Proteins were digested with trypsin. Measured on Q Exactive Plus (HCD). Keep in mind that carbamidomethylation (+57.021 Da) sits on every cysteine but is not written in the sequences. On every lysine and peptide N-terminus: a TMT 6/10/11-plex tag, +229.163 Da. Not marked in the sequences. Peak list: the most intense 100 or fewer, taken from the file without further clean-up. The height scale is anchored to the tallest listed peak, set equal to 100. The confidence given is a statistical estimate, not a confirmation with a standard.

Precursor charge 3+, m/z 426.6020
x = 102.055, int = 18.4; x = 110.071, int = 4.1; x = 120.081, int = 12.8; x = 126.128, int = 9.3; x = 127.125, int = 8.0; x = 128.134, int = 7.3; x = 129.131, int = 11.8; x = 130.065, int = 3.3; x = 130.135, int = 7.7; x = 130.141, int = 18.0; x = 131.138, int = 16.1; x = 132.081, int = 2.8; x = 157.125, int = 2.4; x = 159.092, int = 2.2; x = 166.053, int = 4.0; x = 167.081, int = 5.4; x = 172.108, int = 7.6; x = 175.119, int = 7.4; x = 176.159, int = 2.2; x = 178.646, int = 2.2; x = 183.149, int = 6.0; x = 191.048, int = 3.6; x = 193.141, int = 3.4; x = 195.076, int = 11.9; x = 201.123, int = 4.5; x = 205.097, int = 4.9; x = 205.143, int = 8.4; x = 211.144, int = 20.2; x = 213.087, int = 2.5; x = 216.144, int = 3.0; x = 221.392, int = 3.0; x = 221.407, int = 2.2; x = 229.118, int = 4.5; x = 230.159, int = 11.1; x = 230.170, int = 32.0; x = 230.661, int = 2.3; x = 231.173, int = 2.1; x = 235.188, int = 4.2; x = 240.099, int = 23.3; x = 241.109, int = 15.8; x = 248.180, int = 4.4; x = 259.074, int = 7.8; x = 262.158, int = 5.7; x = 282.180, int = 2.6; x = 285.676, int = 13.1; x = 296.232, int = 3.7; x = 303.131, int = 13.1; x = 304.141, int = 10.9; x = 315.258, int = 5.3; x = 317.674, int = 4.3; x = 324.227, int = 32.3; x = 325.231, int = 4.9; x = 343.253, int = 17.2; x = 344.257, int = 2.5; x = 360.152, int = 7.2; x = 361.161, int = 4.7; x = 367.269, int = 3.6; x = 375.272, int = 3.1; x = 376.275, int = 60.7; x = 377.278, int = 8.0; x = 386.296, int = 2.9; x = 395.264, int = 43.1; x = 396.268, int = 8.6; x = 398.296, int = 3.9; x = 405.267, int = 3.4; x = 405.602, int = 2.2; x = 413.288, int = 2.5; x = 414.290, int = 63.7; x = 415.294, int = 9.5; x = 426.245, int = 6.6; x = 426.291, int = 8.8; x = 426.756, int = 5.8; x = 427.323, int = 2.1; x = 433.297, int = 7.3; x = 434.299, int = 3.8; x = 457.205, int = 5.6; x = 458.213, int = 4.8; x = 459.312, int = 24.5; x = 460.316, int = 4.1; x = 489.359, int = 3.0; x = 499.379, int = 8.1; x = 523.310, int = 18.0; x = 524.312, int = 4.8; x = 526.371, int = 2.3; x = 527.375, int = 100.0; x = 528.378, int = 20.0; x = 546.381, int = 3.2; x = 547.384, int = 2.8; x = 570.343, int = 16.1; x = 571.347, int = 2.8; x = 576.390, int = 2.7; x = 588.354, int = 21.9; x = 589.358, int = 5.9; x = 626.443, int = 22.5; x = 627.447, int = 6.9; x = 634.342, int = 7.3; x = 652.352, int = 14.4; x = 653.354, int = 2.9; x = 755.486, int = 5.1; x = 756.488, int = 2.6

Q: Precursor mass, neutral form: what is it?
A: 1276.784 Da. Working: subtract the proton mass 1.00728 from the m/z, then multiply by 3.

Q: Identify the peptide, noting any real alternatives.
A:
  IAIVEM[+15.9949]K	very high, 99%

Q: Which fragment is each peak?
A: 102.055 = E immonium, 126.128 = reporter ion, 127.125 = reporter ion, 128.134 = reporter ion, 129.131 = reporter ion, 130.135 = reporter ion, 130.141 = reporter ion, 131.138 = reporter ion, 230.159 = y2-CH4SO++, 230.170 = intact tag, 230.661 = y2-CH4SO++ iso1, 231.173 = intact tag iso1, 262.158 = y2++, 315.258 = a1, 317.674 = y3-H2O++, 343.253 = b1, 344.257 = b1 iso1, 376.275 = y1, 377.278 = y1 iso1, 386.296 = a2, 405.267 = p-CH4SO+++, 405.602 = p-CH4SO+++ iso1, 414.290 = b2, 415.294 = b2 iso1, 459.312 = y2-CH4SO, 460.316 = y2-CH4SO iso1, 499.379 = a3, 523.310 = y2, 524.312 = y2 iso1, 527.375 = b3, 528.378 = b3 iso1, 588.354 = y3-CH4SO, 589.358 = y3-CH4SO iso1, 626.443 = b4, 627.447 = b4 iso1, 634.342 = y3-H2O, 652.352 = y3, 653.354 = y3 iso1, 755.486 = b5, 756.488 = b5 iso1